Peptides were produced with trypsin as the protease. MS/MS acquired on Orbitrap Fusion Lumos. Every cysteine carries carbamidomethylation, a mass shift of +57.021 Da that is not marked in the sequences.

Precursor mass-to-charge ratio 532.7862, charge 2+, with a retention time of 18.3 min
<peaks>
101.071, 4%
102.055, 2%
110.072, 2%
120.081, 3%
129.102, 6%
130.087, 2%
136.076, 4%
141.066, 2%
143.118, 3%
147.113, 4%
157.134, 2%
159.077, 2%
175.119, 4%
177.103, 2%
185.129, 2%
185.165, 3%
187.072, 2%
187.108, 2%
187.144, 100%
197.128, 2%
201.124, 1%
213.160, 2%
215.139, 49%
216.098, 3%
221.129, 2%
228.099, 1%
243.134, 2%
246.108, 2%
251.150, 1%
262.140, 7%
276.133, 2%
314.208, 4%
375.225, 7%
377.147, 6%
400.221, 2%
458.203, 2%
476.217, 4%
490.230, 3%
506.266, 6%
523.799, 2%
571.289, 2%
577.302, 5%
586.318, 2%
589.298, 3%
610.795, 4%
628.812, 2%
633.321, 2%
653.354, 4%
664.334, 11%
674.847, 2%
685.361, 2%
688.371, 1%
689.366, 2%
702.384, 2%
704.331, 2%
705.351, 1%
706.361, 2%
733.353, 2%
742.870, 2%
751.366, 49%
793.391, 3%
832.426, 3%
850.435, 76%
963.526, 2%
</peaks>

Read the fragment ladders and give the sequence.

In neutral form, the 2+ precursor at m/z 532.7862 has a mass of 1063.558 Da.

y series read C-terminus first; origin at water plus a proton (19.018):
y1 147.113: +128.095 = K
y2 262.140: +115.027 = D
y3 375.225: +113.085 = L/I
y4 506.266: +131.041 = M
y5 577.302: +71.036 = A
y6 664.334: +87.032 = S
y7 751.366: +87.032 = S
y8 850.435: +99.069 = V
y9 963.526: +113.091 = L/I
Remaining mass between the last y ion and MH+: 101.04 = T

b ions: N-terminus first, starting mass one proton (1.007):
b2 215.139: +214.132 = a gap that fits L/I + T (order open)
b3 314.208: +99.069 = V

Result: TLVSSAMIDK, 1063.558 Da (calculated). Note that the steps do not separate L from I.

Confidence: confident, 99%
Peak labels: 147.113: y1; 262.140: y2; 375.225: y3; 506.266: y4; 577.302: y5; 664.334: y6; 751.366: y7; 850.435: y8; 963.526: y9; 215.139: b2; 314.208: b3; 129.102: y1-H2O; 130.087: y1-NH3; 733.353: y7-H2O; 832.426: y8-H2O; 197.128: b2-H2O; 187.144: a2; 141.066: internal SA-H2O; 159.077: internal SA; 185.165: internal LV-CO; 187.108: internal VS; 213.160: internal LV; 228.099: internal SSA-H2O; 246.108: internal SSA; 377.147: internal SSAM